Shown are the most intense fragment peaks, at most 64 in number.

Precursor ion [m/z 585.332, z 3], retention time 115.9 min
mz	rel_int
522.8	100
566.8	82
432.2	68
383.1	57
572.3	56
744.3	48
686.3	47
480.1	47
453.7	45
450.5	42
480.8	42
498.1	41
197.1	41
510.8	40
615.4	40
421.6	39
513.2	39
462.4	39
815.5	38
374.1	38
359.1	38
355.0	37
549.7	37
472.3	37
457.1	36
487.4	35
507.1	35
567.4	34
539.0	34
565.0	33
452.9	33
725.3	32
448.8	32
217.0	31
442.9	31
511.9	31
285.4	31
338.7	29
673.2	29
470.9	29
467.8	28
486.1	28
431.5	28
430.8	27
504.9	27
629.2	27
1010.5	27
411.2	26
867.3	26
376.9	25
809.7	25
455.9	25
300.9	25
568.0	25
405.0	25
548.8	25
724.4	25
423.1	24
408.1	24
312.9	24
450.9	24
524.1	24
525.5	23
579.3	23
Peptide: (pyro)-QIGTDLVTKAEGAIAKR - 99%
Formula: C76H132N22O25
Share of listed intensity explained: 32%
Taxon: Cupriavidus necator
Order not shown by the fragments: Q1-I2, G3-T4, G12-A13, A15-R17
Fragment assignments: a2 (197.1); y3 (374.1); b4 (383.1); y8^2 (408.1); y9^2 (472.3); y4 (487.4); b5 (498.1); y15^3 (510.8); y10^2 (522.8); y11^2 (572.3); parent-H2O^3 (579.3); y6 (615.4); y12^2 (629.2); y13^2 (686.3); y7 (744.3); y8 (815.5); b10 (1010.5)

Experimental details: The sample comes from Cupriavidus necator H16. Digestion was done with trypsin. MS used: Orbitrap Fusion Lumos. Fragment tolerance: 0.5 m/z.